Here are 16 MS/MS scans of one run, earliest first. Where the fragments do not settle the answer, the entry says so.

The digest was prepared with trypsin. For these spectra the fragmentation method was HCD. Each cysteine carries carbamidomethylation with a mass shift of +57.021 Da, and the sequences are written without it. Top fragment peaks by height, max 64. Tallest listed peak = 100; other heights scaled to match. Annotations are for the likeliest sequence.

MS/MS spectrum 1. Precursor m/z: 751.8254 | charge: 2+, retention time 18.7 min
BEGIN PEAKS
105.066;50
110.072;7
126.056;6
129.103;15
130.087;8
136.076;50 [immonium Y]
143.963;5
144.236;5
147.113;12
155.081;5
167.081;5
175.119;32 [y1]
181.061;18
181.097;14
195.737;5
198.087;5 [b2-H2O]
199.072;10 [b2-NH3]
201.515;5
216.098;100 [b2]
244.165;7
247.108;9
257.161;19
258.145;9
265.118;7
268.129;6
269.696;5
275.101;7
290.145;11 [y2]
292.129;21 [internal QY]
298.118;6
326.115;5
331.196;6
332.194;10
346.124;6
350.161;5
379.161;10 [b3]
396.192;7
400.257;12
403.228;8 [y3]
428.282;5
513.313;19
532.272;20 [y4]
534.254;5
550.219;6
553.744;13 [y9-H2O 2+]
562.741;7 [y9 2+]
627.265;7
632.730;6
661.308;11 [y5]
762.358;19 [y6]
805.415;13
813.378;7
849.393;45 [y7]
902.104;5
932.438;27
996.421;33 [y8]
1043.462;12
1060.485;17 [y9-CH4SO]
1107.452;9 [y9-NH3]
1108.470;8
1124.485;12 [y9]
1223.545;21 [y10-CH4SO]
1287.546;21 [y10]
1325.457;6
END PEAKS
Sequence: SQYQM[Oxidation]STEEIDR
Match probability: 0.99
Elemental formula: C60H95N17O26S; Precursor error: +0.5 ppm; Bonds covered: 10 of 11

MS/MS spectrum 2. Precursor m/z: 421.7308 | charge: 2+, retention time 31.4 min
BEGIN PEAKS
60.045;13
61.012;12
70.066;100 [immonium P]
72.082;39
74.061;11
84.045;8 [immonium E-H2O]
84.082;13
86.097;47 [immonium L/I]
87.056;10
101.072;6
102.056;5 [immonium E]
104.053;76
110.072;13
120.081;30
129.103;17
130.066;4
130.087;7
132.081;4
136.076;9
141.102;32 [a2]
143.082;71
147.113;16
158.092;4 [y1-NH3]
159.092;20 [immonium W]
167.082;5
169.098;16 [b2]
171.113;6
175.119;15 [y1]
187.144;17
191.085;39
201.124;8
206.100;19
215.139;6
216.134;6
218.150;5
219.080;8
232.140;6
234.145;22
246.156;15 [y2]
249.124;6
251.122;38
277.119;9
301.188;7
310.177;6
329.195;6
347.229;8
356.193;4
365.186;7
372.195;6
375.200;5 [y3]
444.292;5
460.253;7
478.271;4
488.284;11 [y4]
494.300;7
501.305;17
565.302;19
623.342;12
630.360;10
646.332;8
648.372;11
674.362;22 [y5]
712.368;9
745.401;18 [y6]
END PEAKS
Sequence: PAWLEAR
Match probability: 0.90
Elemental formula: C39H59N11O10; Precursor error: +2.9 ppm; Bonds covered: 6 of 6

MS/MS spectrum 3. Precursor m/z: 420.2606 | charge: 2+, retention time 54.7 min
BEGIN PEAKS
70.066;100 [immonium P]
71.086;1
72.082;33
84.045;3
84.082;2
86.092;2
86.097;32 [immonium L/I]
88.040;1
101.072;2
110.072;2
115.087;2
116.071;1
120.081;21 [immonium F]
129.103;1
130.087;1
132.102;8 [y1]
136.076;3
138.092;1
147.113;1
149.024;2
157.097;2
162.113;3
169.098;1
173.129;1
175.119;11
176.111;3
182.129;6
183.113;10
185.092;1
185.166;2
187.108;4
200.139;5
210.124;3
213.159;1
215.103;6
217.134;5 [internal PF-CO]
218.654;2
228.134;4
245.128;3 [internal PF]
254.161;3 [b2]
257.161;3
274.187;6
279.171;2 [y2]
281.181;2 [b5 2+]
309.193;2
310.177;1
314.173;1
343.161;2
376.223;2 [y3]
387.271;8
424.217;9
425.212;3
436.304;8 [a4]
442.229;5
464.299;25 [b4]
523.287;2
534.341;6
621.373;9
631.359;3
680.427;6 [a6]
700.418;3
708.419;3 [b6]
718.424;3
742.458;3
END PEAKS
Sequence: RPPLPFL
Match probability: 0.25
Alternatives: something unlisted, 0.75

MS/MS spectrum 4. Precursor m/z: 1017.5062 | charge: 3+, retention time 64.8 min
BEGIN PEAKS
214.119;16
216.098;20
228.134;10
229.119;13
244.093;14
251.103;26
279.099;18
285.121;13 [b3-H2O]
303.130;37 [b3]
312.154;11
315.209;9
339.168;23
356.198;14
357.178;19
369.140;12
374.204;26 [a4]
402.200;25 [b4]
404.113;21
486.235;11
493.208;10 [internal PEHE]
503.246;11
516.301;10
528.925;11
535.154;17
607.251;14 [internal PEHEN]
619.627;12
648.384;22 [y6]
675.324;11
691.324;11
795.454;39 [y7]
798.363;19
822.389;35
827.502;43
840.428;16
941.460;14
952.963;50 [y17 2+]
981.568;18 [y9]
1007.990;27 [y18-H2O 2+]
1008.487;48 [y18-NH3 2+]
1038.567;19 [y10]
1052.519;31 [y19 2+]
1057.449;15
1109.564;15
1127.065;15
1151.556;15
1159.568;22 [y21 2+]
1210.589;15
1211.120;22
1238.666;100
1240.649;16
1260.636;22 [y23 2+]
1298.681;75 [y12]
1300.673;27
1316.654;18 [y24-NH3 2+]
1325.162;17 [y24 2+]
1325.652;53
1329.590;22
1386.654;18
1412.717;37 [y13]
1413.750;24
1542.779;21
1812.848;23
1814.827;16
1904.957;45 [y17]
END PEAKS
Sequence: STNVETTTIAQPEHENPYGSVFGGFLVR
Match probability: 0.90
Elemental formula: C135H204N36O45; Precursor error: +6.1 ppm; Bonds covered: 12 of 27

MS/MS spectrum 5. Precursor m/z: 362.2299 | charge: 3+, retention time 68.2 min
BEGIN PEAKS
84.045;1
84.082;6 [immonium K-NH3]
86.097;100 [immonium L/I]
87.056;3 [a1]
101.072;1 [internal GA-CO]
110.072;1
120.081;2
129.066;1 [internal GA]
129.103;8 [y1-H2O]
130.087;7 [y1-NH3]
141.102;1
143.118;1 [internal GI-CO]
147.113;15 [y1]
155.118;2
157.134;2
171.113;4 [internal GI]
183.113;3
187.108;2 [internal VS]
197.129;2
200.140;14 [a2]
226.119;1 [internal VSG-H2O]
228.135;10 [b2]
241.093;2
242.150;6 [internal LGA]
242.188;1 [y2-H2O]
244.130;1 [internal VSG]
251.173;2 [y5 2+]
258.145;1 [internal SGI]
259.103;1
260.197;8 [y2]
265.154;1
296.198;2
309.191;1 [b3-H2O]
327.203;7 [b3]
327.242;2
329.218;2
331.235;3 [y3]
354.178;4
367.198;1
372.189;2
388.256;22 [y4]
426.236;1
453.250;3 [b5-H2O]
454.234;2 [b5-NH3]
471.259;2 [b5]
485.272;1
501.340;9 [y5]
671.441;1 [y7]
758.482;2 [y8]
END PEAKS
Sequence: NLVSGILGAIK
Match probability: 0.99
Elemental formula: C49H89N13O14; Precursor error: +2.5 ppm; Bonds covered: 9 of 10

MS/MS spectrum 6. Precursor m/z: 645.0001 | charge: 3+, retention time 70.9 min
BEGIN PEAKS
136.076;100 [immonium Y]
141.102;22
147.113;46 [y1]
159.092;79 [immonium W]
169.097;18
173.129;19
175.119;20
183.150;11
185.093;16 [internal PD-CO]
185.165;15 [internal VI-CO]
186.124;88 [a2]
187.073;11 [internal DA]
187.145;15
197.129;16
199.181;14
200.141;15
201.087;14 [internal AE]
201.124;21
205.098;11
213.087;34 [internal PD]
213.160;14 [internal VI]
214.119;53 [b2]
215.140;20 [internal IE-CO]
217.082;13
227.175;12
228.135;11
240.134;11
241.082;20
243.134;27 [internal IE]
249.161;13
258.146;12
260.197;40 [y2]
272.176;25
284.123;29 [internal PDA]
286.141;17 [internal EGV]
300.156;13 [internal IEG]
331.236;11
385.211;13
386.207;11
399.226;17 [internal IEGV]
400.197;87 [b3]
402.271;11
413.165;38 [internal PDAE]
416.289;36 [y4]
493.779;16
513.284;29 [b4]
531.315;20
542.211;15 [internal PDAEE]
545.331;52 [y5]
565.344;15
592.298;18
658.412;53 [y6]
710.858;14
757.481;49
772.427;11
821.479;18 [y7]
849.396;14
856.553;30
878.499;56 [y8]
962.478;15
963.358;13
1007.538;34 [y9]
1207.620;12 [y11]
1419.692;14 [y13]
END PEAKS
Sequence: NVWIPDAEEGYIEGVIK isolated at M+1
Match probability: 0.99
Elemental formula: C89H134N20O28; Bonds covered: 12 of 16

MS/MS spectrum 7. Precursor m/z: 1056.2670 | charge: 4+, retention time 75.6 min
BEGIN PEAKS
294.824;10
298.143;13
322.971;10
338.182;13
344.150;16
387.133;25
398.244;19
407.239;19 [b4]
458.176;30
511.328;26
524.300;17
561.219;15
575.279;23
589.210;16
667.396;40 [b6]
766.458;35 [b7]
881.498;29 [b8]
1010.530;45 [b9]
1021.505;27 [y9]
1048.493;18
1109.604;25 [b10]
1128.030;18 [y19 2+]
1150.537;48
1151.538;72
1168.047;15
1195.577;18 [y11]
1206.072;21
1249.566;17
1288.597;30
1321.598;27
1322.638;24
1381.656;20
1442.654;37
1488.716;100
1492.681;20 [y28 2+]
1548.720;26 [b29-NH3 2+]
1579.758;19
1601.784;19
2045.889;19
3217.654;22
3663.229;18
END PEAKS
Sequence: HGIVFIVDEVQTGGGATGDIWAHDHWNLSSPPDMVTFSK isolated at M+1
Match probability: 0.85
Alternatives: something unlisted, 0.15
Elemental formula: C190H278N50O58S; Bonds covered: 10 of 38

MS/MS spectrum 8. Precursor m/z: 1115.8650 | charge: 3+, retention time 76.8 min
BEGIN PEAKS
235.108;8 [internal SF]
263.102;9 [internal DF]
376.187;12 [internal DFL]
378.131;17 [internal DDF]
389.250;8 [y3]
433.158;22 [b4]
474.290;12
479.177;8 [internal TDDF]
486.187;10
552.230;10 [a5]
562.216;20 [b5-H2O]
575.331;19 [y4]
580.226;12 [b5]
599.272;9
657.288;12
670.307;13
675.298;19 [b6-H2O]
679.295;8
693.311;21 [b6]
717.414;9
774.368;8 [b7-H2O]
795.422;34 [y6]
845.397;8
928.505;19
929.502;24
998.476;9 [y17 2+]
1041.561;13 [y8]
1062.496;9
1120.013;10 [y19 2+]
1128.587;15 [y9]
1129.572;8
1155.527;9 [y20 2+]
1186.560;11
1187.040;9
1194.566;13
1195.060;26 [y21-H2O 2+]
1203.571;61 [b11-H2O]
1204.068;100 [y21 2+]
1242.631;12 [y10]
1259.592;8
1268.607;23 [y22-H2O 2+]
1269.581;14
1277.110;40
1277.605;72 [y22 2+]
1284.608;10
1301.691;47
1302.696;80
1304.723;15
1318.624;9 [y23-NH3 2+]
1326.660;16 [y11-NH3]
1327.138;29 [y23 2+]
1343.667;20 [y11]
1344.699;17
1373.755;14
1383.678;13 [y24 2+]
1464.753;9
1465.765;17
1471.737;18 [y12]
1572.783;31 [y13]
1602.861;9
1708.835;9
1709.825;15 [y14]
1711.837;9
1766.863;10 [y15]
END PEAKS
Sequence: TTDDFLVFPANENN[Deamidated]GHTQTNSFVGYWITR
Match probability: 0.65
Alternatives: TTDDFLVFPAN[Deamidated]ENNGHTQTNSFVGYWITR, 0.10; TTDDFLVFPANEN[Deamidated]NGHTQTNSFVGYWITR, 0.10
The doubt is over which residue is modified.

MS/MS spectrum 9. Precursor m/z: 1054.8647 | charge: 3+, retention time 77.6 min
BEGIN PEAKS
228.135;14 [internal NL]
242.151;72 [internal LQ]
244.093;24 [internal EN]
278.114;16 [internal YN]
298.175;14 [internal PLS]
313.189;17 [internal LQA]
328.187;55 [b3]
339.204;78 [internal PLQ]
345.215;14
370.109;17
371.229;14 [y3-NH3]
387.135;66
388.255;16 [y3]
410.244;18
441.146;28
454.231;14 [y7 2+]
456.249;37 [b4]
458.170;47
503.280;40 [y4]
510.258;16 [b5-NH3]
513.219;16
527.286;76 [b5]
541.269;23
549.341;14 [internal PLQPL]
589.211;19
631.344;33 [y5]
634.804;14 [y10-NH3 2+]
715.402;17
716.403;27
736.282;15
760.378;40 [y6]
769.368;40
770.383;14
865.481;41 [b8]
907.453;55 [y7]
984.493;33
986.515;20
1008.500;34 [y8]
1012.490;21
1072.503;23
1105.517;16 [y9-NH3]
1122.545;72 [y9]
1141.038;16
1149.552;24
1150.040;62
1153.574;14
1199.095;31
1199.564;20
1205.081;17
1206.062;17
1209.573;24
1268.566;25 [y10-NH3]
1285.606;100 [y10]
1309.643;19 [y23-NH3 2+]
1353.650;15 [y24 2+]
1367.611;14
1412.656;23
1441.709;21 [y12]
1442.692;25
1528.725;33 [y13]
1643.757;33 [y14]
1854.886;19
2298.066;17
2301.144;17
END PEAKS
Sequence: DVLQAPLQPLSENLDSGVYNTFEQDQIK isolated at M+1
Match probability: 0.90
Alternatives: DVLQAPLQPLSEN[Deamidated]LDSGVYNTFEQDQIK, 0.05
The 1 Da shift has two readings: isotope or deamidation.
Elemental formula: C139H217N35O49; Bonds covered: 15 of 27

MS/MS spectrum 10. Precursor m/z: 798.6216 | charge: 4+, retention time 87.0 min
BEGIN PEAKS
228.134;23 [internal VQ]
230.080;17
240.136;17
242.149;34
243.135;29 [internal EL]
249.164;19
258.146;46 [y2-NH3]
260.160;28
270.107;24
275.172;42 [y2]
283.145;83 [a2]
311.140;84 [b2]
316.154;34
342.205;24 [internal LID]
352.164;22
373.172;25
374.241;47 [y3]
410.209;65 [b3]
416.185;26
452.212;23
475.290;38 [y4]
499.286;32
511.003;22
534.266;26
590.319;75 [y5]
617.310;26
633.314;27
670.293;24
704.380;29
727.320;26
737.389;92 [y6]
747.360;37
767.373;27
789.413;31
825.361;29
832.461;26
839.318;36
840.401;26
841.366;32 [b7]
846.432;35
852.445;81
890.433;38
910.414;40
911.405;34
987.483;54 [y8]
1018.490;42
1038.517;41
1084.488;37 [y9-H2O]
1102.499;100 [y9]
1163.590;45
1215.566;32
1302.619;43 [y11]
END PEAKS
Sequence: FYVMNGENYELIDTAQSIDSYFDTVQK isolated at M+1
Match probability: 0.75
Alternatives: FYVMN[Deamidated]GENYELIDTAQSIDSYFDTVQK, 0.10; something unlisted, 0.15
The 1 Da shift has two readings: isotope or deamidation.

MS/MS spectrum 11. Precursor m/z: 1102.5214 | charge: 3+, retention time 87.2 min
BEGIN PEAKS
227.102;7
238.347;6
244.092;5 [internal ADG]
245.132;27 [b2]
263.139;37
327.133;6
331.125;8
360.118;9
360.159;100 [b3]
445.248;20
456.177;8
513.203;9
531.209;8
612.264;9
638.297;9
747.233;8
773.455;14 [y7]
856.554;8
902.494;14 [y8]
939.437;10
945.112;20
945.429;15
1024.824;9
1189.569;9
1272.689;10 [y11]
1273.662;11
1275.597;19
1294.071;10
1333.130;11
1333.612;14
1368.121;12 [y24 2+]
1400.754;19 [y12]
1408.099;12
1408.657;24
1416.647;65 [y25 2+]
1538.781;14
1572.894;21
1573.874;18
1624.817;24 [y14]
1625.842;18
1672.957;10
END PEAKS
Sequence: MIDIPADGDCMYNAISHQLQEEGIEISVR isolated at M+1
Match probability: 0.90
Elemental formula: C139H222N38O49S3; Bonds covered: 9 of 28

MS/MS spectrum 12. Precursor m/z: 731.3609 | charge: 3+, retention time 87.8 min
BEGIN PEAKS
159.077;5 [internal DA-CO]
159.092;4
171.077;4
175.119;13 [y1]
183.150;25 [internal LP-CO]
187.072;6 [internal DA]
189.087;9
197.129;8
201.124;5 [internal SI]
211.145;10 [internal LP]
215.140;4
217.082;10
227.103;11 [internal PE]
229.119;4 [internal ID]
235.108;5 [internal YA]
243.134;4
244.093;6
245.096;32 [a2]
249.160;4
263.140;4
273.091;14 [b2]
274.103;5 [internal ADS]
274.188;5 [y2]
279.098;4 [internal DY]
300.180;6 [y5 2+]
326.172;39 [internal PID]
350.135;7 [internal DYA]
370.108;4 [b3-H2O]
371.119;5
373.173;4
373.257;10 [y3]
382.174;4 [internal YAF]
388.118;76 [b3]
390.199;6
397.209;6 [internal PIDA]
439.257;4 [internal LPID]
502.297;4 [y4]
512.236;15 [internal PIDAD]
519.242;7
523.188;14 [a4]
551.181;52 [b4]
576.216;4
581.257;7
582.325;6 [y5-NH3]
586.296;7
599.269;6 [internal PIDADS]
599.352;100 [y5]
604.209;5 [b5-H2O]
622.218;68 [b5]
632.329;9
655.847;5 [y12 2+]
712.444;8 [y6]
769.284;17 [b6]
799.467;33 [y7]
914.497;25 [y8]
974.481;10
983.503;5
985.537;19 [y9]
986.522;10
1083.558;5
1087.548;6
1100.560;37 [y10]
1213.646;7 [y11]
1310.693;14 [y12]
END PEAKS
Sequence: [Delta:H(2)C(2)]-DMDYAFLPIDADSIPEVVR
Match probability: 0.90
Precursor error: +4.6 ppm; Bonds covered: 17 of 18

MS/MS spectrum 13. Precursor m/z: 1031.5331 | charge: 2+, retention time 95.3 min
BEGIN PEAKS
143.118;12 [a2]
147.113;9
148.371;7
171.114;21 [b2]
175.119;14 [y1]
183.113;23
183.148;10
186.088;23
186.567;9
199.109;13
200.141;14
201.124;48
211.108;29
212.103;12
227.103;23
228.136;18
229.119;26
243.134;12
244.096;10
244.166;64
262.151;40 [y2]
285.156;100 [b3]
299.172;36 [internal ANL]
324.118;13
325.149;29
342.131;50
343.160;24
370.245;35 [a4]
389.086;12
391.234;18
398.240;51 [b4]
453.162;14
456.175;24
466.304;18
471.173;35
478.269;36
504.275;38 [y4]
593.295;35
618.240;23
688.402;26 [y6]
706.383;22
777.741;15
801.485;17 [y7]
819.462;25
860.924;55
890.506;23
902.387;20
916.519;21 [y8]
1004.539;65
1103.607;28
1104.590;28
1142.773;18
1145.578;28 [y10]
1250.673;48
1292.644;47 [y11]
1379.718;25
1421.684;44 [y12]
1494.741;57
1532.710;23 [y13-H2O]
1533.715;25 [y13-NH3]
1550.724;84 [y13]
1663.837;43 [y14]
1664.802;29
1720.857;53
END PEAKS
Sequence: VANLIEEFNDDIAILESR isolated at M+1
Match probability: 0.99
Elemental formula: C90H145N23O32; Bonds covered: 13 of 17

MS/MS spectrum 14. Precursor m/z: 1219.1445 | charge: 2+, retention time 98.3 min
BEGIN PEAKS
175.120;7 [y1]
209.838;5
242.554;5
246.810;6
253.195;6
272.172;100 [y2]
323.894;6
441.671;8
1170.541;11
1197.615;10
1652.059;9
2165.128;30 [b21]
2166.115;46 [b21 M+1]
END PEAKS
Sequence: ALQRTILALHEGDSVDVASTSPR isolated at M+1
Match probability: 0.45
Alternatives: TVARVPGPAFGHQIAYCNLLPR, 0.10; ALQ[Deamidated]RTILALHEGDSVDVASTSPR, 0.05; something unlisted, 0.40

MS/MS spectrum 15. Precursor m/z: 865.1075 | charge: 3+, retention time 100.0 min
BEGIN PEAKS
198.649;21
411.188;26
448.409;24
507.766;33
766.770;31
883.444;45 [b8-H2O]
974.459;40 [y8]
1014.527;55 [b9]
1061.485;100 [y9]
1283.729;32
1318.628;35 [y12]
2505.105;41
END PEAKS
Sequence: EPNINSFVIFIGSLSDEADQLQR isolated at M+1
Match probability: 0.60
Alternatives: something unlisted, 0.40

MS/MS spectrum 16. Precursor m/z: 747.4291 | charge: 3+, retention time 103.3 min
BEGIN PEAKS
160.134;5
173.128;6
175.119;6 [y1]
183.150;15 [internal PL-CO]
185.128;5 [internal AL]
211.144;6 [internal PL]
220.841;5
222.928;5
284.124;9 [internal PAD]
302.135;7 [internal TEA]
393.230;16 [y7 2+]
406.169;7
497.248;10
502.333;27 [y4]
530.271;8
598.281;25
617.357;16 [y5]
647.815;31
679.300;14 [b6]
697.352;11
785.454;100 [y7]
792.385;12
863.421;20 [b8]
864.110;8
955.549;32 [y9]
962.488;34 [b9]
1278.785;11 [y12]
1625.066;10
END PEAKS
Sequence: YN[Deamidated]GITEALVPLLGIPADLITR
Match probability: 0.85
Alternatives: something unlisted, 0.15
Elemental formula: C103H170N24O31; Precursor error: +8.5 ppm; Bonds covered: 8 of 20